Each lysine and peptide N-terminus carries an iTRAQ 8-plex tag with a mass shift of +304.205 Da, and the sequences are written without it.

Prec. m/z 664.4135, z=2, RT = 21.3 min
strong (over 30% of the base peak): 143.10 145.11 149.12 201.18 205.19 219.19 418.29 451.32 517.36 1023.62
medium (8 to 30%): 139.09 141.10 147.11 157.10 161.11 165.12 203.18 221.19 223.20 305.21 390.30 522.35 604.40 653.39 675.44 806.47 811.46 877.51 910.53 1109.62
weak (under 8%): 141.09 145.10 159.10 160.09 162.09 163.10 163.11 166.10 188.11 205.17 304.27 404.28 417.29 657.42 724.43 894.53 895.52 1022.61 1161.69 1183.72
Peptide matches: {"LVSAMAK": "very high"}
Chemical formula: C45[13C]14H106N14[15N]2O15S
Theoretical neutral mass: 1326.8155 Da
Precursor error: -2.3 ppm
Backbone bonds with an ion: 6 of 6
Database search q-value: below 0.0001
From protein: Enoyl-CoA hydratase, mitochondrial (A0A3Q1EFF0)
Position in protein: 236-242
Taxon: Acanthochromis polyacanthus
Stretches of unproven order: none
Ion assignments: [(418.29, "b1"), (517.36, "b2"), (451.32, "y1"), (305.21, "tag ion"), (811.46, "y5"), (910.53, "y6"), (806.47, "b5"), (522.35, "y2"), (675.44, "b4"), (390.30, "a1"), (604.40, "b3"), (877.51, "b6"), (653.39, "y3"), (724.43, "y4"), (657.42, "b4-H2O")]

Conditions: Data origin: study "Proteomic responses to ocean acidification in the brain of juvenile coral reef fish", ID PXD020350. Source species: Acanthochromis polyacanthus. Experimental condition: material: whole brain; time: juvenile, 5 weeks old; extract: protein, tryptic peptides, SCX fractionated; mixed channels: control and elevated CO2 (short-term, long-term, inter-generational) for sensitive and tolerant parental phenotypes. Proteins were digested with trypsin. The measurements were made on Q Exactive HF.